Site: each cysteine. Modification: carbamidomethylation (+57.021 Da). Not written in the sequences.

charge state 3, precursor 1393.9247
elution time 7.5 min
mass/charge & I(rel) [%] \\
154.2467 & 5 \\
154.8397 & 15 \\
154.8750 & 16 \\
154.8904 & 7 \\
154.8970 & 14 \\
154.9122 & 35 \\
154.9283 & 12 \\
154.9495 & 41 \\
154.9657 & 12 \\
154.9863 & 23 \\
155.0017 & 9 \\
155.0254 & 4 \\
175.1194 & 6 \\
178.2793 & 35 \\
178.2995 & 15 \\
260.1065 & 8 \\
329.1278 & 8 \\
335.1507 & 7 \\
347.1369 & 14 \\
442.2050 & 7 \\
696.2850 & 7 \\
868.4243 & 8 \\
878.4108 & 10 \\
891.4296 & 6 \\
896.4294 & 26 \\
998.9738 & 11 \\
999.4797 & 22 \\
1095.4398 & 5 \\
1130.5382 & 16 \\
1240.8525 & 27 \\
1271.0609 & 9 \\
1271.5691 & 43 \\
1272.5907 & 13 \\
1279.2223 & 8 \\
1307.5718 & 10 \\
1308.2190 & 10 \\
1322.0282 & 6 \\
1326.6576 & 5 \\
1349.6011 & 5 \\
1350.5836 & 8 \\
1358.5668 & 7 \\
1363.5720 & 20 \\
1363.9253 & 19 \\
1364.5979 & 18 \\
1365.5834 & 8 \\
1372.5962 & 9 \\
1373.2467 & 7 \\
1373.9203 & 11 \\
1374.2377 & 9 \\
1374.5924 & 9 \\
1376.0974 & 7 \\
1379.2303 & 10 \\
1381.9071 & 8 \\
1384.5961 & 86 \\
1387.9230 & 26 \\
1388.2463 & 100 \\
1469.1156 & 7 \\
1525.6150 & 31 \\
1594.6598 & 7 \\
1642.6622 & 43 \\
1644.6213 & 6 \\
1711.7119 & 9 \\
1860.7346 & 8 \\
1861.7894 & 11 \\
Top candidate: MQSLPTTHPHPHSSSRPQSHTSNQCNQCTCSHHCR, 60% or something unlisted, 40%
Observed mass: 4178.752 Da
Explained peaks: y(1) = 175.1194, b(2) = 260.1065, b(3)-H2O = 329.1278, y(2) = 335.1507, b(3) = 347.1369, b(4)-H2O = 442.2050, b(8)-H2O = 878.4108, b(16)^2 = 891.4296, b(8) = 896.4294, b(10) = 1130.5382, prec-H2O^3 = 1387.9230, prec-NH3^3 = 1388.2463, y(25)^2 = 1525.6150, y(27)^2 = 1642.6622

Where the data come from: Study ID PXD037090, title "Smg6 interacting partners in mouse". Sample species: Mus musculus. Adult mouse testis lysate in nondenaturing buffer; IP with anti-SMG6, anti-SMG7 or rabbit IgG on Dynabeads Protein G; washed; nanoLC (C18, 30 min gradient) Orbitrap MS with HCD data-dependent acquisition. Sample details: material: chromatoid body from testis; genotype: control (Smg6 floxed, Ngn3-Cre negative); extract: DDX4 immunoprecipitation (chromatoid body isolation). Proteins were subjected to digestion with trypsin. These are HCD spectra acquired on LTQ Orbitrap Elite.